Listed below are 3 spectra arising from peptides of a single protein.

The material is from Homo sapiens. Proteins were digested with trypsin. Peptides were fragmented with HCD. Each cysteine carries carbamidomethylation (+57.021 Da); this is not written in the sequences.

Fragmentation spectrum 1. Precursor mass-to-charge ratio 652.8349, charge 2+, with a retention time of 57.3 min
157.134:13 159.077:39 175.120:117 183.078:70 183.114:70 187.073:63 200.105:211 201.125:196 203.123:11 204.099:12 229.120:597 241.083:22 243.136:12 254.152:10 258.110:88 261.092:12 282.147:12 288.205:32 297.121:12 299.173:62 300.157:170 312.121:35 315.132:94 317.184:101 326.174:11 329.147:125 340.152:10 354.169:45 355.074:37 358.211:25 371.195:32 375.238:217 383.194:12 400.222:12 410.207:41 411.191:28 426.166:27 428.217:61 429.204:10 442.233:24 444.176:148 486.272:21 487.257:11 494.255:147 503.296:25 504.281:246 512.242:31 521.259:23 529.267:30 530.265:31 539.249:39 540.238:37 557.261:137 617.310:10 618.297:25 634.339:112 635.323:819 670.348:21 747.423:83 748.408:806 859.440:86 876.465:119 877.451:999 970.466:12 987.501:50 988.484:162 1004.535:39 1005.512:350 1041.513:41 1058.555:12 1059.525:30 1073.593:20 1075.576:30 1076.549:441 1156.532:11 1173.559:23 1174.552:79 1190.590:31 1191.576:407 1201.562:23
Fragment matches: DA-CO internal 159.077; y1+ 175.120; DA internal 187.073; AQ internal 200.105; a2+ 201.125; b2+ 229.120; EI internal 243.136; QE internal 258.110; MQ[+0.9840] internal 261.092; b3-H2O+ 282.147; y2+ 288.205; b3+ 300.157; DAQ internal 315.132; AQE internal 329.147; y3-NH3+ 358.211; QEI internal 371.195; y3+ 375.238; a4+ 400.222; b4-H2O+ 410.207; b4-NH3+ 411.191; b4+ 428.217; AQEI internal 442.233; DAQE internal 444.176; y4-H2O+ 486.272; y4-NH3+ 487.257; y8-H2O++ 494.255; y4+ 504.281; a5+ 529.267; y9-NH3++ 530.265; b5-H2O+ 539.249; b5-NH3+ 540.238; b5+ 557.261; y5-H2O+ 617.310; y5-NH3+ 618.297; y5+ 635.323; b6+ 670.348; y6+ 748.408; y7-H2O+ 859.440; y7+ 877.451; y8-H2O+ 987.501; y8-NH3+ 988.484; y8+ 1005.512; y9-NH3+ 1059.525; y9+ 1076.549; y10-H2O+ 1173.559; y10-NH3+ 1174.552; y10+ 1191.576
Interpretation: IDAQEIMQ[+0.9840]SLR (confidence 99%)

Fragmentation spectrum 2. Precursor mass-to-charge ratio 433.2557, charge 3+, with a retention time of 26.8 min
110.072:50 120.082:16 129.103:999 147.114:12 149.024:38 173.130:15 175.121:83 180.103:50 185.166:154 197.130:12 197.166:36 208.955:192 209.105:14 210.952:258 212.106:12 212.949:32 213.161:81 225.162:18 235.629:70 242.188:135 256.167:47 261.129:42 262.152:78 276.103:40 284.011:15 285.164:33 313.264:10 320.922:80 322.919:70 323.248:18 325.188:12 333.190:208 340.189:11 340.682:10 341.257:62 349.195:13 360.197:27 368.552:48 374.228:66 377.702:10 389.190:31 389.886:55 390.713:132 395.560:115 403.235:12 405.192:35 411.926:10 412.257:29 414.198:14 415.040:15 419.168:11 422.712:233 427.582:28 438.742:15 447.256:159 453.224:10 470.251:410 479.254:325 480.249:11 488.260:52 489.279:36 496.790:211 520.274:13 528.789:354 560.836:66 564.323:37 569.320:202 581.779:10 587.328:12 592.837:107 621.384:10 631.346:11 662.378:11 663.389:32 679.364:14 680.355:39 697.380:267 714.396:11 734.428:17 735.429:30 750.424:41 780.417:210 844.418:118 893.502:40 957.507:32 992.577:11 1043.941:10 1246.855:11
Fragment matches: immonium H 110.072; y1+ 175.121; VL-CO internal 185.166; HA internal 209.105; VL internal 213.161; b2-NH3+ 225.162; y4++ 235.629; b2+ 242.188; LM[+15.9949] internal 261.129; y2+ 262.152; M[+15.9949]Q internal 276.103; y5++ 285.164; a3+ 313.264; b3-H2O+ 323.248; y3+ 333.190; y6-H2O++ 340.189; y6-NH3++ 340.682; b3+ 341.257; y6++ 349.195; VLM[+15.9949] internal 360.197; LM[+15.9949]Q internal 389.190; y7-CH4SO++ 390.713; y10+++ 395.560; parent-CH4SO+++ 411.926; y7-NH3++ 414.198; y7++ 422.712; parent-NH3+++ 427.582; y8-CH4SO++ 447.256; y4-NH3+ 453.224; y4+ 470.251; y8++ 479.254; VLM[+15.9949]Q internal 488.260; y9-CH4SO++ 496.790; y9-NH3++ 520.274; y9++ 528.789; y10-CH4SO++ 560.836; y5+ 569.320; y10++ 592.837; y6-H2O+ 679.364; y6-NH3+ 680.355; y6+ 697.380; y7-CH4SO+ 780.417; y7+ 844.418; y8-CH4SO+ 893.502; y8+ 957.507; y9-CH4SO+ 992.577
Interpretation: LKVLM[+15.9949]QVHASR (confidence 99%)

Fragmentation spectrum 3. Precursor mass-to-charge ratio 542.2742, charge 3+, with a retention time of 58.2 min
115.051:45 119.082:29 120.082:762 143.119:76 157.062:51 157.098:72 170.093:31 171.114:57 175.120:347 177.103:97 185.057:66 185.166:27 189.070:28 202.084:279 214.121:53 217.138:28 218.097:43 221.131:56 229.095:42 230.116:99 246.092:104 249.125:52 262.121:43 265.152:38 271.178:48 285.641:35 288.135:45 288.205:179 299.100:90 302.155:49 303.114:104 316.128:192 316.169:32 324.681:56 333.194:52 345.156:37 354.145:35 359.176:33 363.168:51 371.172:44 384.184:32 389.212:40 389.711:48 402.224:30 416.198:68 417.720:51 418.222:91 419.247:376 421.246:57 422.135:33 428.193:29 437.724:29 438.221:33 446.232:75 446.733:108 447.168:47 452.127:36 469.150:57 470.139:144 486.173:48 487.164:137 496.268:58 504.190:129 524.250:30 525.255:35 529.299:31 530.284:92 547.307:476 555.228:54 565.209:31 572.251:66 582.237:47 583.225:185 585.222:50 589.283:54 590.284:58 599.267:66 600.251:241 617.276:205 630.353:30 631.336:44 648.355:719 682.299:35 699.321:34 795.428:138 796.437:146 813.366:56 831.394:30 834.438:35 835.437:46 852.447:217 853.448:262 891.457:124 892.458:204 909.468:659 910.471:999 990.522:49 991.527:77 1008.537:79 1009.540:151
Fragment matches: GG internal 115.051; immonium F 120.082; GI-CO internal 143.119; VG internal 157.098; GI internal 171.114; y1+ 175.120; b2-NH3+ 185.057; MG internal 189.070; b2+ 202.084; VGG internal 214.121; NM-CO internal 218.097; FT-CO internal 221.131; NN internal 229.095; TQ internal 230.116; NM internal 246.092; FT internal 249.125; GGF internal 262.121; y2-NH3+ 271.178; a3+ 288.135; y2+ 288.205; b3-NH3+ 299.100; MGI internal 302.155; NMG internal 303.114; b3+ 316.128; y5-NH3++ 316.169; y5++ 324.681; GGFT internal 363.168; y6-H2O++ 389.212; y3-NH3+ 402.224; NMGI internal 416.198; y7-H2O++ 417.720; y3+ 419.247; y8-H2O++ 446.232; b4+ 447.168; b5-NH3+ 487.164; b5+ 504.190; y4-H2O+ 529.299; y4-NH3+ 530.284; y4+ 547.307; a6+ 589.283; b6-H2O+ 599.267; b6-NH3+ 600.251; b6+ 617.276; y5+ 648.355; b7-NH3+ 699.321; y6+ 795.428; b9-NH3+ 813.366; y7-H2O+ 834.438; y7+ 852.447; y8-H2O+ 891.457; y8+ 909.468; y9-H2O+ 990.522; y9+ 1008.537
Interpretation: SNNMGIVGGFTQMIR (confidence 99%)

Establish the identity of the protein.
Mitochondrial adenyl nucleotide antiporter SLC25A25 (SLC25A25, Q6KCM7).

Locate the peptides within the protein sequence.
IDAQEIMQSLR (98-108), LKVLMQVHASR (210-220), SNNMGIVGGFTQMIR (221-235).

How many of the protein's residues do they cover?
They cover 37 of 469 residues (8%).